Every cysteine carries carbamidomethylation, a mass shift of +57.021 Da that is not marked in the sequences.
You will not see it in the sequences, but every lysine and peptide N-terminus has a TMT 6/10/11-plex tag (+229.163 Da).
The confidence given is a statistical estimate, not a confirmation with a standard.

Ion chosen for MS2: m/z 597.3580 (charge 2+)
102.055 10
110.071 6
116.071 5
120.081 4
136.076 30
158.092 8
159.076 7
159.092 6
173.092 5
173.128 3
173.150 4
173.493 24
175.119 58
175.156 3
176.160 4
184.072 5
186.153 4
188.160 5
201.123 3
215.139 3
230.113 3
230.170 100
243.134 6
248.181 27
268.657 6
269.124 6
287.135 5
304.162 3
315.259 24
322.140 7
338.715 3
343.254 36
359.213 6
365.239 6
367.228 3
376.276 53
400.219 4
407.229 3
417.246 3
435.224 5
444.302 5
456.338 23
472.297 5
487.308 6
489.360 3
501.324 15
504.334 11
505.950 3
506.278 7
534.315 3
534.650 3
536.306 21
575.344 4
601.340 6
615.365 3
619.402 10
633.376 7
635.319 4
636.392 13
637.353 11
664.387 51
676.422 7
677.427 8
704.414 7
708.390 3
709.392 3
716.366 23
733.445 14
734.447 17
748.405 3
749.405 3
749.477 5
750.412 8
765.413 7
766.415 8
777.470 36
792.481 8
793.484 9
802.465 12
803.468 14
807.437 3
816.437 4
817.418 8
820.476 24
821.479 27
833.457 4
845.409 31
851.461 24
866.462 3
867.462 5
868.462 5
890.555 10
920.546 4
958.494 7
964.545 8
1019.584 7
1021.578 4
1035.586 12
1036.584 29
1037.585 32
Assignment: ITGYIIER, probability 0.50; alternatively ITGYLIER, probability 0.50
The sequence fits with Ile and with Leu.
Measured neutral mass: 1192.701 Da
Matched peaks for the first candidate: 102.06 imm(E) | 136.08 imm(Y) | 158.09 y1-NH3 | 175.12 y1 | 230.17 intact tag | 287.14 y2-NH3 | 304.16 y2 | 315.26 a1 | 322.14 TGY internal | 343.25 b1 | 400.22 y3-NH3 | 417.25 y3 | 435.22 TGYI internal | 444.30 b2 | 501.32 b3 | 636.39 a4 | 664.39 b4 | 749.48 a5 | 750.41 y6 | 777.47 b5 | 833.46 y7-H2O | 851.46 y7 | 890.56 b6

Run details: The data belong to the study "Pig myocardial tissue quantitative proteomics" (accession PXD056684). The sample under study is from Sus scrofa domesticus. Sample details: strain: Large White; material: myocardial tissue. The enzyme used for digestion was trypsin. Spectra from Orbitrap Fusion, fragmentation method HCD.